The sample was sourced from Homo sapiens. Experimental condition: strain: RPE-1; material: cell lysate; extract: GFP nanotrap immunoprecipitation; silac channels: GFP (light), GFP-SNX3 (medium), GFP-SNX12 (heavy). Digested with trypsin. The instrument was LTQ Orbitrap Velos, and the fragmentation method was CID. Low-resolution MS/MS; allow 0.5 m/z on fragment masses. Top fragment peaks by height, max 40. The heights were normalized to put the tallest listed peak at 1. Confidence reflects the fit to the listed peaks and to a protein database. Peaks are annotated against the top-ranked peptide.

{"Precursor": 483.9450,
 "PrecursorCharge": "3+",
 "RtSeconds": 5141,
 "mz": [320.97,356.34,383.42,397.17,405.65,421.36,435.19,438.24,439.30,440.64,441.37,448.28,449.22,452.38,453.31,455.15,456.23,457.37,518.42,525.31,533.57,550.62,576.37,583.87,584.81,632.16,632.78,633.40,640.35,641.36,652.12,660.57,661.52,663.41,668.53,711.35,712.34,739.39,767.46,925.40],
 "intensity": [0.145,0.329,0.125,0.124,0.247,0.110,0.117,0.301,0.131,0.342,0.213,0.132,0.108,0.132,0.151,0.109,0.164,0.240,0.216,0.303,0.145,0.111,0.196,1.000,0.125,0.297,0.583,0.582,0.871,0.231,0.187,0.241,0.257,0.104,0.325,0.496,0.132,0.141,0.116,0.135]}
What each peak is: 438.24 is y3 | 711.35 is y6 | 356.34 is y6(2+) | 583.87 is y10(2+) | 652.12 is y11(2+) | 435.19 is y11(3+) | 739.39 is b6 | 518.42 is y9-H2O(2+) | 405.65 is y7(2+) or b7(2+) | 525.31 is y4 or b4 | 640.35 is y5 or b5 | 925.40 is y8 or b8 | 712.34 is y6 isotope
Suggested sequence: FK(+8)LQDVADSFK(+8)K(+8) (prob. 99%)
Mods: a heavy SILAC label on K2, a heavy SILAC label on K11 and a heavy SILAC label on K12 | Chemical formula: C48[13C]18H104N10[15N]6O19 | Monoisotopic mass: 1448.8090 Da | Error: +2.9 ppm | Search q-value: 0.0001 | Neutral mass: 1448.813 Da